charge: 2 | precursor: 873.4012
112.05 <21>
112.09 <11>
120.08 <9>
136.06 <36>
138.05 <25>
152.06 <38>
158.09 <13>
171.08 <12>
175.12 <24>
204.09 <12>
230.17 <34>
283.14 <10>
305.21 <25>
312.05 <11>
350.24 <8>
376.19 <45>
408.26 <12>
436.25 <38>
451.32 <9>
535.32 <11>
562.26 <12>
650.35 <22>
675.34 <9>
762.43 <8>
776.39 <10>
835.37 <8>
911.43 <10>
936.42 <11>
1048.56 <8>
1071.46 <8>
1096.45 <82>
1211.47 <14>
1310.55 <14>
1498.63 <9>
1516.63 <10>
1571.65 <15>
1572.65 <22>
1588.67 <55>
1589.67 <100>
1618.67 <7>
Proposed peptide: [+304.2071]-MVDC[+57.0215]TC[+57.0215]LGEGSGR [0.99]
Modified residues: a TMTpro tag on the N-terminus, carbamidomethylation on C4 and carbamidomethylation on C6; Chemical formula: C62[13C]7H117N19[15N]2O25S3; Calculated mass: 1744.7867 Da; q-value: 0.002; Protein: Fibronectin (FN1, P02751); Taxon: Homo sapiens; Observed mass: 1744.788 Da; Stretches of unproven order: G8-E9, G10-G12
Matched peaks: y1 +R 175.12 | y4 +GSG 376.19 | y6 +GE 562.26 | y7 +L 675.34 | y8 +C[+57.0215] 835.37 | y9 +T 936.42 | y10 +C[+57.0215] 1096.45 | y11 +D 1211.47 | y12 +V 1310.55 | b1 +[+304.2071]-M 436.25 | b2 +V 535.32 | b3 +D 650.35 | b5 +C[+57.0215]T 911.43 | b6 +C[+57.0215] 1071.46 | y1-NH3 158.09 | a1 408.26 | immonium R-NH3 112.09 | intact tag 305.21

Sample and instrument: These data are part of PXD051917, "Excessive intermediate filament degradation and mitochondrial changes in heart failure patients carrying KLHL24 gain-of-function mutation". Taxonomy: Homo sapiens. Peptides were generated by digestion with trypsin. Instrument: Orbitrap Exploris 480 (fragmentation by HCD).